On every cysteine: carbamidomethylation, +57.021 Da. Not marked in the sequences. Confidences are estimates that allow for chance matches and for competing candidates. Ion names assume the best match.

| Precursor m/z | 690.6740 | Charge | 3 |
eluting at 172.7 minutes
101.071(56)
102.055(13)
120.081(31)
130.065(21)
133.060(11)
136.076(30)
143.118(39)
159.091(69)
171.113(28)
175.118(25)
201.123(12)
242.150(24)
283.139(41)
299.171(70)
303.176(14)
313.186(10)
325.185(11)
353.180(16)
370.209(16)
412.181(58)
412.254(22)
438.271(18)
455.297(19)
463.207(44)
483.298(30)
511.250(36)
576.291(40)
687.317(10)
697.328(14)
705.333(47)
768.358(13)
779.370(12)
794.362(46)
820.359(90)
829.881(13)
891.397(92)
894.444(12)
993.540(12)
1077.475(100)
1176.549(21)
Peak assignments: 175.118 (y1 +R), 303.176 (y2 +Q), 463.207 (y3 +C), 576.291 (y4 +L), 705.333 (y5 +E), 820.359 (y6 +D), 891.397 (y7 +A), 1077.475 (y8 +W), 1176.549 (y9 +V), 794.362 (y13++), 829.881 (y14++ +A), 171.113 (b2 +GL), 299.171 (b3 +Q), 412.254 (b4 +L), 993.540 (b10), 687.317 (y5-H2O), 143.118 (a2), 242.150 (internal LQ), 283.139 (internal PGQ), 313.186 (internal QLA), 412.181 (internal PGQE), 511.250 (internal PGQEV), 697.328 (internal PGQEVW), 101.071 (Q immonium), 102.055 (E immonium), 159.091 (W immonium)
Assignment: GLQLAPGQEVWADELCQR (high)
Modifications: only the fixed ones
Elemental formula: C89H140N26O29S
Calculated mass: 2069.0000 Da
Precursor error: +0.1 ppm
Matched intensity: 80%
Cleavages seen: 13 of 17
Taxon: Homo sapiens
Order not fixed by the main ion series: G1-L2, P6-E9

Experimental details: Species sampled: Homo sapiens. Dissociation method: HCD.